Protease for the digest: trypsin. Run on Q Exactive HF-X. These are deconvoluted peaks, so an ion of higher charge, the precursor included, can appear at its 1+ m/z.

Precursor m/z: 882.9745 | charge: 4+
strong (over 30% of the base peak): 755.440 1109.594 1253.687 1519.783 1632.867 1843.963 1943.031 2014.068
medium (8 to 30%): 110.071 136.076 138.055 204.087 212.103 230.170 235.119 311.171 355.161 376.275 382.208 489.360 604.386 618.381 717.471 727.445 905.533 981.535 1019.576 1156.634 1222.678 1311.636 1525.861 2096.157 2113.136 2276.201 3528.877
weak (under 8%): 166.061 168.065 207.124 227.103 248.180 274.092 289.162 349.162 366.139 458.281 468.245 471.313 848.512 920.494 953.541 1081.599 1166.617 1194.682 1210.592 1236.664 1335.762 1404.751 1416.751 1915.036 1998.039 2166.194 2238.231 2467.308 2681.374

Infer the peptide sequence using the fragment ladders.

Neutral mass 3527.869 Da (precursor m/z 882.9745, 4+).

From a start of water plus a proton (19.018), the y ions read from the C-terminal end:
y1 376.275: +357.257 = K(+229.16)
y2 489.360: +113.085 = L/I
y3 604.386: +115.026 = D
y4 717.471: +113.085 = L/I
y5 848.512: +131.041 = M
y6 905.533: +57.021 = G
y7 1019.576: +114.043 = N
y8 1156.634: +137.058 = H
y9 1253.687: +97.053 = P
y10 1416.751: +163.064 = Y
Subtract the last y ion from the whole peptide (MH+): 2112.13 = a gap of unknown composition

Series: b; read from: N-terminus; start: a proton (1.007):
b2 458.281: +457.274 = possibly D + L/I, or E + V, or M + P, after taking off the terminal +229.16
b 1404.751: +946.470 = a gap of unknown composition
b 1519.783: +115.032 = D
b 1632.867: +113.084 = L/I
b 1843.963: +211.096 = possibly N + P
b 1943.031: +99.068 = V
b 2014.068: +71.037 = A
b 2113.136: +99.068 = V
b 2276.201: +163.065 = Y
b 2681.374: +405.173 = a gap of unknown composition

Combined: [457.274 Da][946.470 Da]DL[211.096 Da]VAVYPHNGMLDLK(tmt). These steps give only the mass of each gap. L stands for leucine or isoleucine, which have the same mass.

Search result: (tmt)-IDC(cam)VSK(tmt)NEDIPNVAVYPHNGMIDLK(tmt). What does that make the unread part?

The gap of 457.274 is (tmt)-ID, calculated 457.274.
The gap of 946.470 is C(cam)VSK(tmt)NE, calculated 946.475.
The gap of 211.096 is PN, calculated 211.096.
The peptide's calculated mass is 3527.872 Da.

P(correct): 0.99
Ion assignments: y1 at 376.275; y2 at 489.360; y3 at 604.386; y4 at 717.471; y5 at 848.512; y6 at 905.533; y7 at 1019.576; y8 at 1156.634; y9 at 1253.687; y10 at 1416.751; b2 at 458.281; b8 at 1404.751; b9 at 1519.783; b10 at 1632.867; b12 at 1843.963; b13 at 1943.031; b14 at 2014.068; b15 at 2113.136; b16 at 2276.201; b20 at 2681.374; y9-NH3 at 1236.664; a13 at 1915.036; parent at 3528.877; internal-PH-CO at 207.124; internal-PN at 212.103; internal-PH at 235.119; internal-PNV at 311.171; internal-PHN at 349.162; internal-PNVA at 382.208; imm H at 110.071; imm Y at 136.076; tag ion at 230.170